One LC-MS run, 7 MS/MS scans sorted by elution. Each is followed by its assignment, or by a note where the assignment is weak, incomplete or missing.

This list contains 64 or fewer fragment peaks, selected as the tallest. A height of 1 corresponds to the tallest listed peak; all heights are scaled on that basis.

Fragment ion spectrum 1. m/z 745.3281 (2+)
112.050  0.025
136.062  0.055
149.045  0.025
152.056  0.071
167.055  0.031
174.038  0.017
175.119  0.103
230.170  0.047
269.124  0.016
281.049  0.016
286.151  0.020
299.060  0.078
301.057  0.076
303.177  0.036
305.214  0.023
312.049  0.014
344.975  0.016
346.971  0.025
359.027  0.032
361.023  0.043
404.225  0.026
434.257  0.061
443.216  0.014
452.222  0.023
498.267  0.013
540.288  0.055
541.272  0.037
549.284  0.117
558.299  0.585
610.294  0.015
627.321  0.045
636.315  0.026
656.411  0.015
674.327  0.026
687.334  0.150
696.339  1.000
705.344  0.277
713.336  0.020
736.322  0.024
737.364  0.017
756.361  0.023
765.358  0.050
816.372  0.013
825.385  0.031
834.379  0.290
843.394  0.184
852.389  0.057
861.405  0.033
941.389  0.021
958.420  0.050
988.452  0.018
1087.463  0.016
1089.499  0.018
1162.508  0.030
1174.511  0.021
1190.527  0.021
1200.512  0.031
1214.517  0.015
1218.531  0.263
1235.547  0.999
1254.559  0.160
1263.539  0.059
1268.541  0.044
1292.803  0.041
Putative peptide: (tmtpro)-EDSES(ph)PGTQR
How sure: 0.99
Chemical formula: C50[13C]7H94N15[15N]2O27P; Share of listed intensity explained: 48%; Protein: Jupiter microtubule associated homolog 1 (Jpt1, P97825)
Peak labels:
y1 +R 175.12
y2 +Q 303.18
y3 +T 404.23
y5 +PG 558.30
b1 +(tmtpro)-E 434.26
b2 +D 549.28
b3 +S 636.32
b4 +E 765.36
y2-NH3 286.15
y5-H2O 540.29
y5-NH3 541.27
y6-H3PO4 627.32
y7-H3PO4 756.36
y8-H3PO4 843.39
y9-H3PO4 958.42
b5-H3PO4 834.38
b7-H3PO4 988.45
b8-H3PO4 1089.50
a4 737.36
parent-H3PO4++ 696.34
parent-H2O++ 736.32
intact tag 305.21

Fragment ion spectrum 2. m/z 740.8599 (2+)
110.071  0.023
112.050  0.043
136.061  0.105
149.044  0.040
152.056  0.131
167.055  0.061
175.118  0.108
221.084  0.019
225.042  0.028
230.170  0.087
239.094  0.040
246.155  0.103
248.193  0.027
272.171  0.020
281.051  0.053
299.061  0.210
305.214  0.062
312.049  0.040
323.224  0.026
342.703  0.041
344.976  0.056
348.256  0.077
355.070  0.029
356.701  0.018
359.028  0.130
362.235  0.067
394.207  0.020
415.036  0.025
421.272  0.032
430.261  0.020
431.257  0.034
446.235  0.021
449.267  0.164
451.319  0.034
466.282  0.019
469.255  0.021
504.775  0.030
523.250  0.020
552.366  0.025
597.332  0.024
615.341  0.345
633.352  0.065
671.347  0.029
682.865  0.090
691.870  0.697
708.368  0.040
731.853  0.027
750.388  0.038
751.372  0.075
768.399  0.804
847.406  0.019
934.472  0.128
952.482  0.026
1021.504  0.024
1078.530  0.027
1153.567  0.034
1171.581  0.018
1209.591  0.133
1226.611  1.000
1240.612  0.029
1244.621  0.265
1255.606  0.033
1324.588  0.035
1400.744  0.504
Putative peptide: (tmtpro)-GSPS(ph)PPQAEAR
How sure: 0.99
Chemical formula: C53[13C]7H99N16[15N]2O23P; Share of listed intensity explained: 42%; Protein: SH3KBP1-binding protein 1 (Shkbp1, Q6P7W2)
Peak labels:
y1 +R 175.12
y2 +A 246.16
y4 +AE 446.24
y6 +PQ 671.35
y7 +P 768.40
b1 +(tmtpro)-G 362.24
b2 +S 449.27
y7-H2O 750.39
y7-NH3 751.37
y9-H3PO4 934.47
y10-H3PO4 1021.50
b2-H2O 431.26
b4-H3PO4 615.34
a2 421.27
parent-H3PO4++ 691.87
parent-H2O++ 731.85
PPQA internal 394.21
PPQAE internal 523.25
intact tag 305.21

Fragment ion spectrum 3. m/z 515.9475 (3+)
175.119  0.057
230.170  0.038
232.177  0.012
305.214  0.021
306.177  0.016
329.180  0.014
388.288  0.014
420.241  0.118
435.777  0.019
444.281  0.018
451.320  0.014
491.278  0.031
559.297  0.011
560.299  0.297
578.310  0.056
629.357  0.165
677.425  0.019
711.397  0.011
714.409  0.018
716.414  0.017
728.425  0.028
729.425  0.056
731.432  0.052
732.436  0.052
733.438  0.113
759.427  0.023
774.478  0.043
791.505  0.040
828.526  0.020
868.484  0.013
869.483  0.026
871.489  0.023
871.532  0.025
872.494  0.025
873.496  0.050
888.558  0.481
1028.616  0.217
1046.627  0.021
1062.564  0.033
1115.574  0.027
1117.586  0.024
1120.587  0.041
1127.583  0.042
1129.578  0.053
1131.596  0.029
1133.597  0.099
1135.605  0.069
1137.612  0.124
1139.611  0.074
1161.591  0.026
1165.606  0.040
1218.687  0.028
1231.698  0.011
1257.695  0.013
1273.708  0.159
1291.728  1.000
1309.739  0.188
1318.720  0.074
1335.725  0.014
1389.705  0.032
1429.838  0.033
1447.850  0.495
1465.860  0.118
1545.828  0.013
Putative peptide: (tmtpro)-DAS(ph)PPSK(tmtpro)R
How sure: 0.99
Chemical formula: C51[13C]14H111N14[15N]4O22P; Share of listed intensity explained: 27%; Protein: Death domain-associated protein 6 (Daxx, O35613)
Peak labels:
y1 +R 175.12
y4 +PSK(tmtpro) 791.51
y5 +P 888.56
b1 +(tmtpro)-D 420.24
b2 +A 491.28
y3-NH3 677.43
y4-NH3 774.48
y5-NH3 871.53
y5-H2O++ 435.78
y7-H3PO4 1028.62
b3-H3PO4 560.30
parent 1545.83
intact tag 305.21

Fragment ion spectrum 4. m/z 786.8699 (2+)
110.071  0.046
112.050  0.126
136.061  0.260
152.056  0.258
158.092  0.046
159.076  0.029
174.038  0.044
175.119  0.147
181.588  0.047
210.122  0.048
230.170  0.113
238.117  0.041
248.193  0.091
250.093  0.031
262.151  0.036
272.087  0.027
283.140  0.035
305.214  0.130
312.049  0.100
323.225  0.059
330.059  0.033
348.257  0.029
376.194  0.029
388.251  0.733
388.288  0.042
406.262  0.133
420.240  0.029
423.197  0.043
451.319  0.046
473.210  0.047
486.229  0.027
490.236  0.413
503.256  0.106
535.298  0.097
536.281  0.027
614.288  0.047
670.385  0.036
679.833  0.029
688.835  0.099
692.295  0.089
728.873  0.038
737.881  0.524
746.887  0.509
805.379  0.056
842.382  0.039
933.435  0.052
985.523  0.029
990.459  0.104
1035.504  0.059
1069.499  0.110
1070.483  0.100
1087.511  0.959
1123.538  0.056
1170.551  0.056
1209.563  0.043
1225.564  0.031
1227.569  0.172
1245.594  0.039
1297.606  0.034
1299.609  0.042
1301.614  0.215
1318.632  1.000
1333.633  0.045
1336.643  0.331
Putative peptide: (tmtpro)-T(ph)PGQLSDNNSR
How sure: 0.99
Chemical formula: C54[13C]7H103N18[15N]2O26P; Share of listed intensity explained: 35%; Protein: Vacuolar protein sorting-associated protein 26B (Vps26b, Q8C0E2)
Peak labels:
y1 +R 175.12
y2 +S 262.15
y3 +N 376.19
y4 +N 490.24
y6 +SD 692.30
y7 +L 805.38
y8 +Q 933.44
y9 +G 990.46
y10 +P 1087.51
b1 +(tmtpro)-T(ph) 486.23
y1-NH3 158.09
y4-NH3 473.21
y10-H2O 1069.50
y10-NH3 1070.48
b4-H3PO4 670.39
b7-H3PO4 985.52
parent-H3PO4++ 737.88
PGQ internal 283.14
intact tag 305.21

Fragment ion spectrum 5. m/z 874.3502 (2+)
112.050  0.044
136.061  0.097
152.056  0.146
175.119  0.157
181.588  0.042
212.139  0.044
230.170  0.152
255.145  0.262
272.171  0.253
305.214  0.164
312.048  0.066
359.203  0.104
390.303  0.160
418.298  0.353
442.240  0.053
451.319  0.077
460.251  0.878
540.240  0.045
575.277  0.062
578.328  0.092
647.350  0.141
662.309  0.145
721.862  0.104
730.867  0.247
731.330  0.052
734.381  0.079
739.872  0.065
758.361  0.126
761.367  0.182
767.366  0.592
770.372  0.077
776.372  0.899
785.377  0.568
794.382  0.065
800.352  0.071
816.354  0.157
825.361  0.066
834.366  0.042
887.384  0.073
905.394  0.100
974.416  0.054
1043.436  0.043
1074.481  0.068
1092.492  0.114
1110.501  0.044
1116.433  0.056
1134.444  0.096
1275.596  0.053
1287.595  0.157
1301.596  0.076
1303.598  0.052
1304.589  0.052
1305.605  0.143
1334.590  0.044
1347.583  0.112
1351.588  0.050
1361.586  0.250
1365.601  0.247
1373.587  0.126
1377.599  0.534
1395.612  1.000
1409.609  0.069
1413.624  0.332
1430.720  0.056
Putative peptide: (tmtpro)-LC(cam)S(ph)SSS(ph)SDTSPR
How sure: 0.85
Not ruled out: (tmtpro)-LC(cam)S(ph)SS(ph)SSDTSPR (confidence 0.10)
Chemical formula: C56[13C]7H109N17[15N]2O32P2S; Share of listed intensity explained: 29%; Protein: Zinc finger C3HC-type protein 1 (Zc3hc1, Q80YV2)
Peak labels under the best match:
y1 +R 175.12
y2 +P 272.17
y3 +S 359.20
y4 +T 460.25
y5 +D 575.28
y6 +S 662.31
b1 +(tmtpro)-L 418.30
b2 +C(cam) 578.33
y2-NH3 255.15
y4-H2O 442.24
y7-H3PO4 731.33
y9-H3PO4 905.39
b3-H3PO4 647.35
b4-H3PO4 734.38
a1 390.30
parent-H3PO4++ 825.36
intact tag 305.21

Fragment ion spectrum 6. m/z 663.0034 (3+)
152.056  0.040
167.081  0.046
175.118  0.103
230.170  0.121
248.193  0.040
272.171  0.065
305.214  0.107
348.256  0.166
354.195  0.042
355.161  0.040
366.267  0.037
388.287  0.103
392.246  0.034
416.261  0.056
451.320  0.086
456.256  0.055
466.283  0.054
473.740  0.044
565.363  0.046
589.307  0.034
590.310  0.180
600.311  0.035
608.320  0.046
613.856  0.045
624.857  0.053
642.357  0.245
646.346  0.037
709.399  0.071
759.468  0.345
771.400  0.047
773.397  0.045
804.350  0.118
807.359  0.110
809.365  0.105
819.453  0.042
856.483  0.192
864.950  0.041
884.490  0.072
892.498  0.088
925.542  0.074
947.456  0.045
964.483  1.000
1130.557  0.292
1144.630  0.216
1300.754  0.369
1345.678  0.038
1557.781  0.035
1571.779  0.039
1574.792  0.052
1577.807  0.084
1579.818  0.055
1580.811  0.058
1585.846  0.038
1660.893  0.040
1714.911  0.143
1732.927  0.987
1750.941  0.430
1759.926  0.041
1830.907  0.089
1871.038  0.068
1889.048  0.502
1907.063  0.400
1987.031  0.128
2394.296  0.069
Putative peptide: (tmtpro)-MRDAADPS(ph)PPNK(tmtpro)
How sure: 0.90
Chemical formula: C69[13C]14H138N19[15N]4O28PS; Share of listed intensity explained: 25%; Protein: WW domain-containing adapter protein with coiled-coil (Wac, Q924H7)
Peak labels:
y1 +K(tmtpro) 451.32
y2 +N 565.36
y4 +PP 759.47
b3++ +(tmtpro)-MRD 354.20
b6 +AAD 964.48
y6-H3PO4 925.54
b6-NH3 947.46
b6-H2O++ 473.74
b8-H3PO4 1130.56
AADP internal 355.16
intact tag 305.21

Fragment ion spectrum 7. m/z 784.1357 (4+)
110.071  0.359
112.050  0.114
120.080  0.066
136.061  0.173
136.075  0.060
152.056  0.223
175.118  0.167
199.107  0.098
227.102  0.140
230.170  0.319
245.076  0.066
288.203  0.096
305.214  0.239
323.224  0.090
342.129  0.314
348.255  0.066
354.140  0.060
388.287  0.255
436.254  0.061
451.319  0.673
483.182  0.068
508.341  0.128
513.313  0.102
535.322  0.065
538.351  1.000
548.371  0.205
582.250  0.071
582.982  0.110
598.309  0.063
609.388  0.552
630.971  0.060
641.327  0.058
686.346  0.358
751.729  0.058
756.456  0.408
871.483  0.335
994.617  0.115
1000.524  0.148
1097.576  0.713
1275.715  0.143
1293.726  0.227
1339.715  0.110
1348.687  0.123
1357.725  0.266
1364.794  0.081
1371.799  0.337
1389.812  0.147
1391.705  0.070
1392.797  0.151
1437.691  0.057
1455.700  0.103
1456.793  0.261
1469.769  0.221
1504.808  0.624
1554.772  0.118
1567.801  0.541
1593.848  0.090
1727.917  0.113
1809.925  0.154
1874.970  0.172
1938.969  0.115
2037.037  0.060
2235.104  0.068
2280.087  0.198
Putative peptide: (tmtpro)-K(tmtpro)TSS(ph)M(ox)SEVHTDEPEDFASK(tmtpro)
How sure: 0.40
Not ruled out: (tmtpro)-K(tmtpro)TS(ph)SM(ox)SEVHTDEPEDFASK(tmtpro) (confidence 0.35); (tmtpro)-K(tmtpro)TSSM(ox)S(ph)EVHTDEPEDFASK(tmtpro) (confidence 0.10); (tmtpro)-K(tmtpro)T(ph)SSM(ox)SEVHTDEPEDFASK(tmtpro) (confidence 0.10)
Protein: Sodium/calcium exchanger 3 (Slc8a3, S4R2P9)
Peak labels under the best match:
y1 +K(tmtpro) 451.32
y2 +S 538.35
y3 +A 609.39
y4 +F 756.46
y5 +D 871.48
y6 +E 1000.52
y7 +P 1097.58
b7 1455.70
b8 +V 1554.77
b4-H3PO4 994.62
b7-H3PO4 1357.73
b7-CH4SO 1391.71
b7-H2O 1437.69
b8-H3PO4 1456.79
b9-H3PO4 1593.85
b11-H3PO4 1809.93
b12-H3PO4 1938.97
b15-H3PO4 2280.09
EP-CO internal 199.11
EP internal 227.10
DE internal 245.08
DEP internal 342.13
HTD internal 354.14
HTDE internal 483.18
imm(H) 110.07
imm(F) 120.08
intact tag 305.21

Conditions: Biological source: Mus musculus. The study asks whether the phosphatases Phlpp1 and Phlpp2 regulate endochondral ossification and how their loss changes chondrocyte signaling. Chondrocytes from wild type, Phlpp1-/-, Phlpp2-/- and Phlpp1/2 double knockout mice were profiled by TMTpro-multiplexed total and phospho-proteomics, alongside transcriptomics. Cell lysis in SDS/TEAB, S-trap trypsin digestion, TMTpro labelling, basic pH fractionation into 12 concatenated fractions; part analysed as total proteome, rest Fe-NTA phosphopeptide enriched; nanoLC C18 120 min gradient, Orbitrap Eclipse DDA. Recorded for this sample: material: chondrocytes; extract: phosphopeptide enriched (Fe-NTA); fraction: 07. Enzyme: trypsin.